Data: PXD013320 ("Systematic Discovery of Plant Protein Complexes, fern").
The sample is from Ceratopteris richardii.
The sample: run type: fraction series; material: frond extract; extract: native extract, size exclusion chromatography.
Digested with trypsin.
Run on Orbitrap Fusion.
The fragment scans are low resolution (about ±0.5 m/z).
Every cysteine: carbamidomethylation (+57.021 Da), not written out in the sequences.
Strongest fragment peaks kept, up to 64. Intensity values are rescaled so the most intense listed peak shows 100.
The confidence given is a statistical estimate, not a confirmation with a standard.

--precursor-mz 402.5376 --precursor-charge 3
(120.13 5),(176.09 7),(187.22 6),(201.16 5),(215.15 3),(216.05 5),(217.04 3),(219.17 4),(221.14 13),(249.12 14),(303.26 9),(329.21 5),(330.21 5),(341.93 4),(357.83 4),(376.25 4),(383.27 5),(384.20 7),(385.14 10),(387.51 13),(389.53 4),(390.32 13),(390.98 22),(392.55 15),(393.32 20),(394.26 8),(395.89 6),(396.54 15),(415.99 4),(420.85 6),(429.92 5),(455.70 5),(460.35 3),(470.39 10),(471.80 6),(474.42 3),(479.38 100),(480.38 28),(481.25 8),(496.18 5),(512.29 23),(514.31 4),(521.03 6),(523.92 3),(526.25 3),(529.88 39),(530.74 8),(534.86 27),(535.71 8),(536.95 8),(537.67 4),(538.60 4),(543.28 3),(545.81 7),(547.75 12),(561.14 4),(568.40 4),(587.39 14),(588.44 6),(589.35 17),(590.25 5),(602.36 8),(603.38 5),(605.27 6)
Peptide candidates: {"FTVENTMHVK": 0.98}
Modifications: none; Backbone bonds with an ion: 4 of 9; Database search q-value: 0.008; Order taken from the database: V3-T6, H8-K10
Peak labels: 221.14 -> a2 | 249.12 -> b2 | 383.27 -> y3 | 396.54 -> p-H2O 3+ | 470.39 -> y8-H2O 2+ | 479.38 -> y8 2+ | 514.31 -> y4 | 529.88 -> y9 2+